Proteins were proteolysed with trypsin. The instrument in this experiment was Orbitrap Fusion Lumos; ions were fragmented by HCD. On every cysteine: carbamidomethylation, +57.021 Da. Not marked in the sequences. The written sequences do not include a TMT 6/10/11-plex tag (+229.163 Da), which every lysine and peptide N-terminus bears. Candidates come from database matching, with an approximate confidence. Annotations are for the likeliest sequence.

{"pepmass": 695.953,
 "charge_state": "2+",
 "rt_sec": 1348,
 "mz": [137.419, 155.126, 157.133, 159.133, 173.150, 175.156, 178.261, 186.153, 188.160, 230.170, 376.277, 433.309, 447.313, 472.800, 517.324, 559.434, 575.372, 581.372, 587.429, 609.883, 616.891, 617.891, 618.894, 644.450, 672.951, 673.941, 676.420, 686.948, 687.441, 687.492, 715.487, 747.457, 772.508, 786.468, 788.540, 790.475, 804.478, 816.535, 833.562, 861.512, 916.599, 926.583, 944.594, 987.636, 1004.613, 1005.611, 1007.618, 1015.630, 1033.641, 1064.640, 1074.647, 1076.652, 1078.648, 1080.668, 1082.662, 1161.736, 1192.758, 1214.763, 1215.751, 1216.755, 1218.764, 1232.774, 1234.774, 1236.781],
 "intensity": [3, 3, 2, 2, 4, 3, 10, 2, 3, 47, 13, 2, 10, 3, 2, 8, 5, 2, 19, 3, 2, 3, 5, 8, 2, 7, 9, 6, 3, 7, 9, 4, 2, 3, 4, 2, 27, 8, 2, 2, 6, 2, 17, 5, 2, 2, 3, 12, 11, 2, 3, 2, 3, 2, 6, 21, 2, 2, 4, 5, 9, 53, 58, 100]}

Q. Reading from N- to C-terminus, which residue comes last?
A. Lysine (K)

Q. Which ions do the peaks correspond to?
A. 230.170 is cleaved tag | 376.277 is y1 | 447.313 is y2 | 472.800 is b5(2+) | 559.434 is a1 | 575.372 is y3 | 587.429 is b1 | 644.450 is b2 | 676.420 is y4 | 686.948 is precursor-H2O(2+) | 687.441 is precursor-NH3(2+) | 687.492 is a3 | 715.487 is b3 | 747.457 is y5 | 786.468 is y6-H2O | 788.540 is a4 | 804.478 is y6 | 816.535 is b4 | 916.599 is a5 | 926.583 is b5-H2O | 944.594 is b5 | 987.636 is a6 | 1015.630 is b6

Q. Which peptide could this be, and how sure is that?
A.
* KGATQAK (near certain, 99%)

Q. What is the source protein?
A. Nucleolin (Ncl, A0A8C2QPD9), residues 110 to 116; number of other genes with the same peptide: 1.

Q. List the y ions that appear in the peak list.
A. y1, y2, y3, y4, y5 and y6.

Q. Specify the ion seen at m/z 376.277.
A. m/z 376.277, ion y1, the last residue (K), charge 1+.

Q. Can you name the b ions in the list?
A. b1, b2, b3, b4, b5 and b6.